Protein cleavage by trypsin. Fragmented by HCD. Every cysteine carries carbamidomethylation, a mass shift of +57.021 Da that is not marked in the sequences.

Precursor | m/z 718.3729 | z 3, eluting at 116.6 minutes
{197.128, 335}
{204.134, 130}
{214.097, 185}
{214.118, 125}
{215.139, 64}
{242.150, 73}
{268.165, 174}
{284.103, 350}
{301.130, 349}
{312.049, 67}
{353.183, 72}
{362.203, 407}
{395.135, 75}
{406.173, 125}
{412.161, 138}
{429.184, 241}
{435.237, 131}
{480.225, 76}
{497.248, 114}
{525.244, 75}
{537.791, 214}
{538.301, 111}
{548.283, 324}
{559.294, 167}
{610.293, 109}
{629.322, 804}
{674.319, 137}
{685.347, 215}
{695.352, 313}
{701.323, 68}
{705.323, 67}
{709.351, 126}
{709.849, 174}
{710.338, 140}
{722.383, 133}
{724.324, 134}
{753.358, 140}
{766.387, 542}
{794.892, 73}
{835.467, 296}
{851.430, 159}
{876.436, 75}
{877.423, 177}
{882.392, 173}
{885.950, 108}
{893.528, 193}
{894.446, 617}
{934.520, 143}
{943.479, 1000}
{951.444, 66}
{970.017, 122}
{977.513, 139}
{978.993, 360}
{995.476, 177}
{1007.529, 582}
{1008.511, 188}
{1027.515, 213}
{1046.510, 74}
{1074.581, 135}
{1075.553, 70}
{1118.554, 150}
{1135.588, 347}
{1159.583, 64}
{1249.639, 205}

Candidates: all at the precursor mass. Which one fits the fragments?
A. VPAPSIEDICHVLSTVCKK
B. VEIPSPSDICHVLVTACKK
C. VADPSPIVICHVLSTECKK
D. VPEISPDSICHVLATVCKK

Which one? A, VPAPSIEDICHVLSTVCKK. b and y ions with a match: 11 for A, 3 for B, 3 for C and 4 for D.

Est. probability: 0.99
Peak assignments:
mz,ion
197.13,b2
268.17,b3
353.18,y6-NH3²⁺
435.24,y3
610.29,b11²⁺
629.32,y16³⁺
685.35,y18³⁺
722.38,y6
794.89,y13²⁺
835.47,y7
851.43,y14²⁺
885.95,y15-H2O²⁺
943.48,y16²⁺
978.99,y17²⁺
995.48,b18-NH3²⁺
1027.52,y18²⁺